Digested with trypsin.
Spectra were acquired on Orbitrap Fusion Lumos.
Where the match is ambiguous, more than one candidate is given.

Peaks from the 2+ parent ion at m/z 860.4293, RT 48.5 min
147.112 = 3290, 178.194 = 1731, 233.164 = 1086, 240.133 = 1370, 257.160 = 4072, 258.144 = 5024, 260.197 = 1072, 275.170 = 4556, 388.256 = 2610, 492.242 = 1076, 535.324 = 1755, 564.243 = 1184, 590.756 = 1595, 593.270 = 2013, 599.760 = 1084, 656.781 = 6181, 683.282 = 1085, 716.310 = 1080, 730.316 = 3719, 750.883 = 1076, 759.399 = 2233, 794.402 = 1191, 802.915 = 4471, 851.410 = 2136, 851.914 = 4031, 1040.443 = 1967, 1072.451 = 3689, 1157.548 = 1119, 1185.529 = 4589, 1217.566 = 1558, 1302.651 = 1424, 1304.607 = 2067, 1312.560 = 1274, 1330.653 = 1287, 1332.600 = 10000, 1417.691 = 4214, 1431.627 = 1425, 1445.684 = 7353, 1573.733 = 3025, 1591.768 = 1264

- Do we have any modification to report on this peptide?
  Modifications to report: none.

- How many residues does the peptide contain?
  Its length is 14 residues.

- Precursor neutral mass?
  Using (m/z − 1.00728) × 2, the mass is 1718.844 Da.

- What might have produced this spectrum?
  DSPTQEREELFIQK (0.99)

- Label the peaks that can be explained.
    147.112 y1
  257.160 y2-H2O
  258.144 y2-NH3
  275.170 y2
  388.256 y3
  535.324 y4
  593.270 b10(2+)
  750.883 y12-NH3(2+)
  759.399 y12(2+)
  794.402 y13-NH3(2+)
  802.915 y13(2+)
  851.914 prec-NH3(2+)
  1072.451 b9
  1185.529 b10
  1302.651 y10-NH3
  1304.607 a11
  1332.600 b11
  1417.691 a12
  1445.684 b12
  1573.733 b13

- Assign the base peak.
  Ion: b11. m/z: 1332.600. Corresponds to the first 11 residues (DSPTQEREELF), charge 1+.

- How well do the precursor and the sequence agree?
  From the calculated m/z, 860.4310, an error of -2.0 ppm follows.